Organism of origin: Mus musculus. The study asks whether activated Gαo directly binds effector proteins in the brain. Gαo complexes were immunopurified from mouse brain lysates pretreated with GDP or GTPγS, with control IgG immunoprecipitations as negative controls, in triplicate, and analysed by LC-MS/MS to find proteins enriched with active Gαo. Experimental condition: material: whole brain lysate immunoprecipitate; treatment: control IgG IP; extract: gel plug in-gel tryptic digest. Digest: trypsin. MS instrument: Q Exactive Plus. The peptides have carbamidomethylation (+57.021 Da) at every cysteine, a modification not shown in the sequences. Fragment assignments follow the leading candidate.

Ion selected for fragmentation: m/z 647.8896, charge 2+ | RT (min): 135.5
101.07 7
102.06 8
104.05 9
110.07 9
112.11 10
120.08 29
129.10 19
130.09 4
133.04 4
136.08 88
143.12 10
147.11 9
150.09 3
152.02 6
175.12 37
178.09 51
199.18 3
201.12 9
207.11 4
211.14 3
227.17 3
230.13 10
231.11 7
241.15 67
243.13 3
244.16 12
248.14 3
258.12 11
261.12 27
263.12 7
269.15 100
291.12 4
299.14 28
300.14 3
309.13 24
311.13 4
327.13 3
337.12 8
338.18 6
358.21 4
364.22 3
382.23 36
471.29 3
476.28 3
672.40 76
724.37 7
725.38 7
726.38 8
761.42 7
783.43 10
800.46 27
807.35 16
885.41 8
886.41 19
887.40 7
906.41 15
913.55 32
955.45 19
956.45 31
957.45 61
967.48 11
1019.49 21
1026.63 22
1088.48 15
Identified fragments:
175.12  y1 +R
476.28  y4 +TIS
672.40  y6 +PV
800.46  y7 +Q
913.55  y8 +L
1026.63  y9 +L
269.15  b2 +(+26)-EL
382.23  b3 +L
358.21  y3-NH3
783.43  y7-NH3
364.22  b3-H2O
241.15  a2
101.07  Q immonium
102.06  E immonium
Top hit: (+26)-ELLLQPVTISR
Certainty: 90%
Competing matches: none in contention
Modified residues: an acetaldehyde adduct on the N-terminus
Calculated mass: 1293.7656 Da
Precursor error: -0.8 ppm
Share of listed intensity explained: 39%
Backbone bonds with an ion: 6 of 10
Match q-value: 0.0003
Protein match: Actin-related protein 2/3 complex subunit 4 (Arpc4, P59999)
Order taken from the database: E1-L2, P6-V7, T8-S10